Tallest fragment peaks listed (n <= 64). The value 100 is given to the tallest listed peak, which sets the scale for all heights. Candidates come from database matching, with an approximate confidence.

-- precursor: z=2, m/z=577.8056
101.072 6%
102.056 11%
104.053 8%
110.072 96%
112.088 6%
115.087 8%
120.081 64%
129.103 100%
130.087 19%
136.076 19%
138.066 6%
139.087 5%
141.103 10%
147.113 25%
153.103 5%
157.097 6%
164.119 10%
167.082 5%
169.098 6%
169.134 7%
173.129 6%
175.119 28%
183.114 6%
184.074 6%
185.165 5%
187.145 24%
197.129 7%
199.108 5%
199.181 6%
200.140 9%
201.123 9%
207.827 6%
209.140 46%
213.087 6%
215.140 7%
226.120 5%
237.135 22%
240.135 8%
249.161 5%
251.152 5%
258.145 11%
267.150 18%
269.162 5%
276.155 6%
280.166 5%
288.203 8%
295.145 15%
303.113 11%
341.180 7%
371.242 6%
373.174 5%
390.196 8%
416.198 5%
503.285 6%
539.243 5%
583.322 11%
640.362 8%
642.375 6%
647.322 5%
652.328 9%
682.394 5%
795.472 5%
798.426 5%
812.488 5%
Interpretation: HVNGMLLNEK
ID confidence: 99%
Precursor error: +4.6 ppm; Bond coverage: 6 of 9; From protein: Polyadenylate-binding protein, cytoplasmic and nuclear (pabp-1, Q7S6N6); Taxon: Neurospora crassa; Precursor neutral mass: 1153.597 Da; Residues whose order the peaks leave open: H1-V2, N3-M5
Labelled peaks: 102.06 [imm(E)], 104.05 [imm(M)], 110.07 [imm(H)], 129.10 [y1-18], 130.09 [y1-17], 147.11 [y1], 209.14 [a2], 237.14 [b2], 258.15 [y2-18], 276.16 [y2], 303.11 [internal-NGM], 373.17 [y3-17], 390.20 [y3], 416.20 [internal-NGML], 503.29 [y4], 539.24 [b5], 652.33 [b6]

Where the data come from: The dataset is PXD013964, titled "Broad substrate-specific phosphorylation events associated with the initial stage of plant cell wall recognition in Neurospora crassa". The sample originates from Neurospora crassa. Experimental condition: strain: FGSC 2489; genotype: wild type; medium: Vogel's salts, pre-grown on 2% sucrose; treatment: glucomannodextrins; dose: 2 mM; time: 2 minute; extract: IMAC phosphopeptide enrichment. Digestion of the proteins employed trypsin. Spectra were acquired on Q Exactive.